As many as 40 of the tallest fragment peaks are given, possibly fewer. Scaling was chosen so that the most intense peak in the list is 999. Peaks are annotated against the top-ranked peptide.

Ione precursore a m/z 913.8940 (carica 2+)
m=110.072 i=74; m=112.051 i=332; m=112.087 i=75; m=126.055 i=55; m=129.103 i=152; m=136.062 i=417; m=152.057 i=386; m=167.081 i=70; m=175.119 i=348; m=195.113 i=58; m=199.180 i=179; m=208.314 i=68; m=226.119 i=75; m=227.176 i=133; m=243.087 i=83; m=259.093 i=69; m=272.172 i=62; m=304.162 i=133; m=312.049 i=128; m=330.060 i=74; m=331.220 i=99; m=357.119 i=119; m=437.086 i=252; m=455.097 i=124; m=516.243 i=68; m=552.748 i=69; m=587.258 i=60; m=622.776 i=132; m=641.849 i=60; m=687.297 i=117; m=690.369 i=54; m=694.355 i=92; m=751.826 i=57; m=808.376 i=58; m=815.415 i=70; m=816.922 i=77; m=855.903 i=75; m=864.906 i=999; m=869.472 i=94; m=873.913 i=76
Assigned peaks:
112.09 imm. R-17
175.12 y1
199.18 a2
227.18 b2
331.22 y2
552.75 y8^2
587.26 y9-98^2
622.78 y10-98^2
687.30 y11-98^2
751.83 y12-98^2
808.38 y13-98^2
864.91 precursor-98^2
Assignment: LLEEAS[+79.9663]EEEEQERR
Certainty: 0.99
Modifications: phosphorylation on S6
Molecular formula: C70H116N21O34P
Calculated monoisotopic mass: 1825.7731 Da
Precursor mass error: +0.2 ppm
Share of listed intensity explained: 41%
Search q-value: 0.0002
Source protein: ADF-H domain-containing protein (NCU00432, U9W3H7)
Protein's organism: Neurospora crassa
Neutral mass: 1825.773 Da

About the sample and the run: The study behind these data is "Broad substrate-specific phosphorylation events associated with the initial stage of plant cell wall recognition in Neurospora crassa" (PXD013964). The sample under study is from Neurospora crassa. Digest: trypsin. Acquisition instrument: Q Exactive.